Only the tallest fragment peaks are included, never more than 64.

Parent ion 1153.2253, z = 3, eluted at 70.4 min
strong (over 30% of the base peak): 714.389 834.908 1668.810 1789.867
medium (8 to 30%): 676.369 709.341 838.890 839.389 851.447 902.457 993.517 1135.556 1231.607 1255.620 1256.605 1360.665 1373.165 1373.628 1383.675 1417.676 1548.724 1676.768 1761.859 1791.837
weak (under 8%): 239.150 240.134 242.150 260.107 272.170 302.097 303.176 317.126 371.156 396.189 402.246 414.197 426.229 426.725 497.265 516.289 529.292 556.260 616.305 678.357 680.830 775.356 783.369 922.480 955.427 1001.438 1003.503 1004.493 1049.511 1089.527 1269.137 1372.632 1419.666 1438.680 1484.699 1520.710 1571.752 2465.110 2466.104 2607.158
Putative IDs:
1. VRAAMFPETLDEGMQIPSTQFDAAHPTNVQR 99%
Chemical formula: C149H233N43O48S2; Mass error: -0.4 ppm; Explained intensity: 81%; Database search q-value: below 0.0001; Source protein: Catenin beta-1 (Ctnnb1, Q02248); Residues: 94-124; Taxon: Mus musculus; Residues whose order the peaks leave open: V1-M5, P7-E8, L10-D11, S18-T19, F21-D22, P26-T27, Q30-R31
Explained peaks:
239.150	b(2)-17
242.150	internal-QI
260.107	internal-MQ
302.097	internal-DEG
303.176	y(2)
317.126	internal-GMQ
402.246	y(3)
414.197	internal-PSTQ
426.229	y(7)^2
497.265	y(9)^2
516.289	y(4)
529.292	b(5)
556.260	internal-PETLD
616.305	b(11)^2
676.369	b(6)
680.830	b(12)^2
709.341	b(13)^2
714.389	y(6)
834.908	y(15)^2
838.890	b(15)^2
839.389	b(15)^2+i
851.447	y(7)
902.457	b(8)
922.480	y(8)
993.517	y(9)
1003.503	b(9)
1049.511	y(19)^2
1231.607	b(11)
1255.620	y(11)
1360.665	b(12)
1372.632	b(25)^2
1383.675	y(12)
1417.676	b(13)
1548.724	b(14)
1571.752	y(14)
1668.810	y(15)
1676.768	b(15)
1761.859	a(16)
1789.867	b(16)
2465.110	b(22)
2466.104	b(22)+i

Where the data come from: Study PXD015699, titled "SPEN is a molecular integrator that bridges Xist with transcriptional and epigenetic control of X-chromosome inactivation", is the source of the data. Organism: Mus musculus. Sample details: material: nuclear extract; extract: GFP-trap immunoprecipitate. Proteins were subjected to digestion with trypsin. Fragmentation was carried out by HCD, with Q Exactive HF-X as the instrument.